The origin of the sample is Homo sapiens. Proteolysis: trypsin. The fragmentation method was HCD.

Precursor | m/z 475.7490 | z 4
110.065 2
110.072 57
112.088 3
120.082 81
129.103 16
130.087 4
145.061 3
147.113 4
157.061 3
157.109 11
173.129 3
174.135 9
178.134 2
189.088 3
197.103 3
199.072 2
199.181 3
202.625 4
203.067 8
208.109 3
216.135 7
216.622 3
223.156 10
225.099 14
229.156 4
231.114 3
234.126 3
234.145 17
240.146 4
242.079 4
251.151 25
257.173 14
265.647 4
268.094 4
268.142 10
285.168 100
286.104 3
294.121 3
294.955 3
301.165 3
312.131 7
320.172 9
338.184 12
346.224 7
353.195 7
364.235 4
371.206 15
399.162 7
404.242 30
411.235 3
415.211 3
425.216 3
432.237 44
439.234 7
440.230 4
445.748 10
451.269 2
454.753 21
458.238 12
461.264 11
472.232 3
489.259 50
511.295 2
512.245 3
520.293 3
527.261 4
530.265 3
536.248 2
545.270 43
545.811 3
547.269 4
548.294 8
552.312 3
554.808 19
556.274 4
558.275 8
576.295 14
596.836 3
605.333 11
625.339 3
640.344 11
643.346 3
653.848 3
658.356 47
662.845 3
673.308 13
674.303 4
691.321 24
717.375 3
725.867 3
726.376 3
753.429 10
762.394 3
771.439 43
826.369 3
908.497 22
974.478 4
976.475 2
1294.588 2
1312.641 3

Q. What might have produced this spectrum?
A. RQFGSN[Deamidated]TSLHLLSSHSK
Chance of being right: 99%

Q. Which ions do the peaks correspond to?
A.
110.072	Imm-H
112.088	Imm-R-NH3
120.082	Imm-F
129.103	y1-H2O
130.087	y1-NH3
145.061	int. GS
147.113	y1
189.088	int. TS
197.103	int. SH-CO
203.067	int. SN[Deamidated]
208.109	b3-NH3(2+)
216.135	y2-H2O
216.622	b3(2+)
223.156	int. LH-CO
225.099	int. SH
234.145	y2
251.151	int. LH
257.173	a2
268.142	b2-NH3
285.168	b2
294.121	int. SSH-H2O
312.131	int. SSH
320.172	int. SLH-H2O
338.184	int. SLH
353.195	y3-H2O
364.235	int. LHL
371.206	y3
399.162	int. SSHS
404.242	a3
415.211	b3-NH3
425.216	int. LSSH
432.237	b3
439.234	int. TSLH
440.230	y4-H2O
445.748	y8-H2O(2+)
451.269	int. SLHL
454.753	y8(2+)
458.238	y4
461.264	a4
472.232	b4-NH3
489.259	b4
511.295	y9(2+)
527.261	y5-H2O
545.270	y5
545.811	y10-H2O(2+)
548.294	a5
554.808	y10(2+)
558.275	b5-H2O
576.295	b5
605.333	y11(2+)
640.344	y6-H2O
653.848	y12-H2O(2+)
658.356	y6
662.845	y12(2+)
673.308	b6-H2O
691.321	b6
725.867	y14-H2O(2+)
753.429	y7-H2O
771.439	y7
908.497	y8
974.478	b9-H2O

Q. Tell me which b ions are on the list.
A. b2, b3, b4, b5 and b6.

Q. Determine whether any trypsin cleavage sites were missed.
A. n = 1; after R1.

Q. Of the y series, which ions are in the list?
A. y1, y2, y3, y4, y5, y6, y7, y8, y9, y10, y11 and y12.